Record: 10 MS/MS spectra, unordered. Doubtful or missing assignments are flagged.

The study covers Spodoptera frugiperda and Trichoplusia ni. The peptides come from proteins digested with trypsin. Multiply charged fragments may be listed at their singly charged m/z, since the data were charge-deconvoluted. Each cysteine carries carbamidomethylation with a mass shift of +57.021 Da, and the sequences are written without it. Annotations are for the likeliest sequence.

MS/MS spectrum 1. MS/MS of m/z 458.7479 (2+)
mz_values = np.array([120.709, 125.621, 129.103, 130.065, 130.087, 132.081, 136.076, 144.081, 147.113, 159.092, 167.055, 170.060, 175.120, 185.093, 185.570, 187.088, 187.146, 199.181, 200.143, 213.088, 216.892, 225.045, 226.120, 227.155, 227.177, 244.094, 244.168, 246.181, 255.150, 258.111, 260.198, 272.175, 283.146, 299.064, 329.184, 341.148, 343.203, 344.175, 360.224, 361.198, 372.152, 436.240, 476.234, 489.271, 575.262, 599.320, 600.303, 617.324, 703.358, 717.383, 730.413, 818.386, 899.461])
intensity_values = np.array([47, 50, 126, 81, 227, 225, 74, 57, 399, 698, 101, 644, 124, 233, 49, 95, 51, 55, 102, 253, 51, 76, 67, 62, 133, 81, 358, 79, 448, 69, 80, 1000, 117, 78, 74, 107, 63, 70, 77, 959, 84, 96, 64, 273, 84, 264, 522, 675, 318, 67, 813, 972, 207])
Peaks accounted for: none
Best candidate: no confident match

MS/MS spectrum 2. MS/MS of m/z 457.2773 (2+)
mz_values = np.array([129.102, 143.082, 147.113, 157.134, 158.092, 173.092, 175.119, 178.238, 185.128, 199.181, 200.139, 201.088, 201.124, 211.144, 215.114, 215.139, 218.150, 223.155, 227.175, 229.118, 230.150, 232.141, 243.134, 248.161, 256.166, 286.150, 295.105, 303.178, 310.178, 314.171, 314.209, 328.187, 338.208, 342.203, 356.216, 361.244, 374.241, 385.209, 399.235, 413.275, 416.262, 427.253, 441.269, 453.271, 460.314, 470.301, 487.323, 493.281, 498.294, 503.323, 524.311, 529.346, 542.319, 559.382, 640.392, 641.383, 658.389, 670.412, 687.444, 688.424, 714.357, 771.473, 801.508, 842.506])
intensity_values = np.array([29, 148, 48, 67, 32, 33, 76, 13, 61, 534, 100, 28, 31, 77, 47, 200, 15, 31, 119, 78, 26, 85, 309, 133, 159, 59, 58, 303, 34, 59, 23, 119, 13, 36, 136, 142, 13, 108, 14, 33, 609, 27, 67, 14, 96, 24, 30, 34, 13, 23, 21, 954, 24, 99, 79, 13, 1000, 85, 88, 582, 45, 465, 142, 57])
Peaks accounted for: 143.082: b2; 157.134: internal-AL-CO; 158.092: y1-NH3; 175.119: y1; 185.128: internal-AL; 199.181: internal-IL-CO; 215.114: y2-NH3; 215.139: internal-LE-CO; 227.175: internal-IL; 232.141: y2; 243.134: internal-LE; 256.166: b3; 286.150: y3-NH3; 303.178: y3; 314.171: internal-ALE; 338.208: internal-LEI-H2O; 356.216: internal-LEI; 385.209: b4; 399.235: y4-NH3; 416.262: y4; 427.253: internal-ALEI; 470.301: a5; 498.294: b5; 529.346: y5; 658.389: y6; 771.473: y7; 842.506: y8
Best candidate: AALEILAGR - confident, 99%
PTMs: none
Mass error: +0.9 ppm
Bonds covered: 8 of 8

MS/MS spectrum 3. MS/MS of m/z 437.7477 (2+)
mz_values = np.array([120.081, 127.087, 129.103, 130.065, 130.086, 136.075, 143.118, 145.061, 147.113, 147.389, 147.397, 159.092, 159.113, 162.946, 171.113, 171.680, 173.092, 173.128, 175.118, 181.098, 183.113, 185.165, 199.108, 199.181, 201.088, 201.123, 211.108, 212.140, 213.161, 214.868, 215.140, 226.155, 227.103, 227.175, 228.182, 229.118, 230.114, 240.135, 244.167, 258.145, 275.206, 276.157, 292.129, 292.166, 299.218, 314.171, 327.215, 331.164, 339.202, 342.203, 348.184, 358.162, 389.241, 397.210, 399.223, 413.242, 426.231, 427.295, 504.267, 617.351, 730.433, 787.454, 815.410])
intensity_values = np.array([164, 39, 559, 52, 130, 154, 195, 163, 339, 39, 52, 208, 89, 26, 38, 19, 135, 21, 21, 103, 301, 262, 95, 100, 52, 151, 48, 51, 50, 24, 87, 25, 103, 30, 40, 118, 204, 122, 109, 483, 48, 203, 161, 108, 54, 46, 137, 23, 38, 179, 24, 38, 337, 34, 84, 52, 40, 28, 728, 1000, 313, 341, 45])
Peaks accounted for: 129.103: y1-H2O; 130.086: y1-NH3; 143.118: internal-GL-CO; 145.061: b2; 147.113: y1; 171.113: internal-GL; 199.181: internal-LI-CO; 201.123: internal-ID-CO; 227.175: internal-LI; 229.118: internal-ID; 240.135: b3-H2O; 258.145: b3; 276.157: y2; 342.203: internal-LID; 358.162: internal-DIE; 389.241: y3; 399.223: internal-GLID; 504.267: y4; 617.351: y5; 730.433: y6; 787.454: y7
Best candidate: SGLIDIEK - confident, 98%
PTMs: none
Mass error: +0.1 ppm
Bonds covered: 7 of 7

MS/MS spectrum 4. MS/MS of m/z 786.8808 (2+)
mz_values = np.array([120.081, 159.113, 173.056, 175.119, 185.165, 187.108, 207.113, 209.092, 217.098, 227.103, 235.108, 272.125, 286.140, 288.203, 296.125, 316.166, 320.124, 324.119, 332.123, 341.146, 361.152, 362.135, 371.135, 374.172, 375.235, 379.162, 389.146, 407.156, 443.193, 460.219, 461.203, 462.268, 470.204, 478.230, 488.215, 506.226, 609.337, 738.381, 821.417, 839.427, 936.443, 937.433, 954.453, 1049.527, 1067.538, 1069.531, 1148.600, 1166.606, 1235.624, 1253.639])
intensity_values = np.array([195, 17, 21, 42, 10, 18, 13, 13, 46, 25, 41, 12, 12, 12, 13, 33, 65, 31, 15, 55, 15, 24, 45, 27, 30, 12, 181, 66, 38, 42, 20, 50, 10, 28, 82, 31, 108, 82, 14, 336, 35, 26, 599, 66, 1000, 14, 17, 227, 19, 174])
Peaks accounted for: none
Best candidate: unassigned

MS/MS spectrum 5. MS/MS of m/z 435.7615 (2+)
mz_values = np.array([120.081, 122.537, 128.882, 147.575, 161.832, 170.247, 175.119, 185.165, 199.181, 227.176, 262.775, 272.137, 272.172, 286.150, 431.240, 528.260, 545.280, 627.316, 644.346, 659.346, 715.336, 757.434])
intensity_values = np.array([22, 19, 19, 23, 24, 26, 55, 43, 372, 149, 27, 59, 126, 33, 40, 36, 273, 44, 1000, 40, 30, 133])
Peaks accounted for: 175.119: y1; 199.181: a2; 227.176: b2; 286.150: y2-NH3; 431.240: y3; 545.280: y4; 644.346: y5; 757.434: y6
Best candidate: LIVNQQR - fairly confident, 90%
PTMs: none
Mass error: +0.2 ppm
Bonds covered: 5 of 6

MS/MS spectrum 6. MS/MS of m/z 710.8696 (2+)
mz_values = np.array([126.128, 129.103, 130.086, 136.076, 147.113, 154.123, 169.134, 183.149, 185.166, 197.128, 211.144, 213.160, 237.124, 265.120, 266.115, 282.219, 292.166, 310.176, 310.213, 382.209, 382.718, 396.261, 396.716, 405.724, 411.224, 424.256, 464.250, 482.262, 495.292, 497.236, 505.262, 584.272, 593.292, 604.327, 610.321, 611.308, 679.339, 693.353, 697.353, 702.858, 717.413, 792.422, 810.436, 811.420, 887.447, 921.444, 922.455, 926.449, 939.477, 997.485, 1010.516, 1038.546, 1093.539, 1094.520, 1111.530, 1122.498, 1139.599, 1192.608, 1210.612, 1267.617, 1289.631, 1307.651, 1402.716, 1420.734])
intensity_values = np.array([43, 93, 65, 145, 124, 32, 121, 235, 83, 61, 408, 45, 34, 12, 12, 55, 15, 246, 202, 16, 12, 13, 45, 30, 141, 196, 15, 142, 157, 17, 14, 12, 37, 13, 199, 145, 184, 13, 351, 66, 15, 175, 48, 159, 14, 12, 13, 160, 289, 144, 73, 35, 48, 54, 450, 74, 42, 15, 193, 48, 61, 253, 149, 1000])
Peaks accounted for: 129.103: y1-H2O; 130.086: y1-NH3; 136.076: imm. Y; 147.113: y1; 292.166: y2-H2O; 310.176: y2; 411.224: y3; 464.250: y4-H2O; 482.262: y4; 922.455: b7-NH3; 939.477: b7; 1010.516: b8; 1420.734: precursor
Best candidate: FCFDKKIATYK - leaning, 65%

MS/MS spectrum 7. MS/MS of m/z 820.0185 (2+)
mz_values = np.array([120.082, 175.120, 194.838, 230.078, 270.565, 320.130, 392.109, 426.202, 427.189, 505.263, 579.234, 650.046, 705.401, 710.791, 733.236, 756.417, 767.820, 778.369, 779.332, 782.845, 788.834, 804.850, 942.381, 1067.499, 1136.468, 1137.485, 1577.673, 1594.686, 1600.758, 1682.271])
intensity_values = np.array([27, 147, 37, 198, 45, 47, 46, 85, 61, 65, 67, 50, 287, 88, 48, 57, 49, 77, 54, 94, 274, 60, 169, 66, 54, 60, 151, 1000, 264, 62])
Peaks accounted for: none
Best candidate: not identified

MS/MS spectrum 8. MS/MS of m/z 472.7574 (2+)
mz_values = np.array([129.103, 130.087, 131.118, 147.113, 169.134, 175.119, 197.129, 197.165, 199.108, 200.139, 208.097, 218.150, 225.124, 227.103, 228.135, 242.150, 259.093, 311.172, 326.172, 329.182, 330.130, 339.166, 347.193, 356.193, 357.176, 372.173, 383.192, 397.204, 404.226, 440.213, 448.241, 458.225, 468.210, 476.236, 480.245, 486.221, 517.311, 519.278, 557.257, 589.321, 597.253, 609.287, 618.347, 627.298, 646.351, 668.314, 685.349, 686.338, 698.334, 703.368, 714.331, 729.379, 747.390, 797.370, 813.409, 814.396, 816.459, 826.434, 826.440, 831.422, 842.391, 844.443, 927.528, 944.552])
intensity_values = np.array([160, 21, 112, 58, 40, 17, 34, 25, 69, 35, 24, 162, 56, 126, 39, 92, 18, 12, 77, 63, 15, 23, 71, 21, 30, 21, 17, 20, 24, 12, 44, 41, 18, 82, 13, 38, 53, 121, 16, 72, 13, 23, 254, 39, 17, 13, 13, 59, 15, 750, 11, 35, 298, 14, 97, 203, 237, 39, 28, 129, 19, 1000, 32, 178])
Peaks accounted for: 129.103: y1-H2O; 130.087: y1-NH3; 147.113: y1; 200.139: y2-H2O; 218.150: y2; 225.124: b2-NH3; 242.150: b2; 329.182: y3-H2O; 330.130: internal-EEA; 339.166: b3-NH3; 347.193: y3; 356.193: b3; 357.176: internal-NLE; 458.225: y4-H2O; 476.236: y4; 486.221: internal-NLEE; 589.321: y5; 685.349: y6-H2O; 686.338: y6-NH3; 703.368: y6; 813.409: y7-H2O; 814.396: y7-NH3; 831.422: y7
Best candidate: LQNLEEAK - confident, 99%
PTMs: none
Mass error: +2.9 ppm
Bonds covered: 7 of 7

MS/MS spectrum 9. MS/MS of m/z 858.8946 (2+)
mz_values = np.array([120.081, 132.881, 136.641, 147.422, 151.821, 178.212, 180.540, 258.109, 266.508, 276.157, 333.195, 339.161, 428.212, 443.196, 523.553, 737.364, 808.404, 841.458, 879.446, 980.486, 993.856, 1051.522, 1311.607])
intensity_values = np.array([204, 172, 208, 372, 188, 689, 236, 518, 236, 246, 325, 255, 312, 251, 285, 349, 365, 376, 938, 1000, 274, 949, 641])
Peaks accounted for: none
Best candidate: not identified

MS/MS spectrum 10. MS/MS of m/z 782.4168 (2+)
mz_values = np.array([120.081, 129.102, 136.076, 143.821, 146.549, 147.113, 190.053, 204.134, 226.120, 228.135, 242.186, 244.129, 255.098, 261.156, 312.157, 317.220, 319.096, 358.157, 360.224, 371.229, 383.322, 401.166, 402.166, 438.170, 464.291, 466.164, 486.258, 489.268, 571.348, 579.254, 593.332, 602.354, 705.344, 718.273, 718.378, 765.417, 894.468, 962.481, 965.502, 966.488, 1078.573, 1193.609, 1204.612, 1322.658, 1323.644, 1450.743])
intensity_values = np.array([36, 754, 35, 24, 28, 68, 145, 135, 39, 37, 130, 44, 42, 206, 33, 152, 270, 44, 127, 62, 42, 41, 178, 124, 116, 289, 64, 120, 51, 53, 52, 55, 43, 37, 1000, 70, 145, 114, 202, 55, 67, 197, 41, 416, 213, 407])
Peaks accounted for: 136.076: imm. Y; 242.186: b2; 371.229: b3; 486.258: b4; 718.378: y11 2+; 1078.573: y8; 1193.609: y9; 1322.658: y10
Best candidate: KIEDPNYYRLPR - tentative, 55%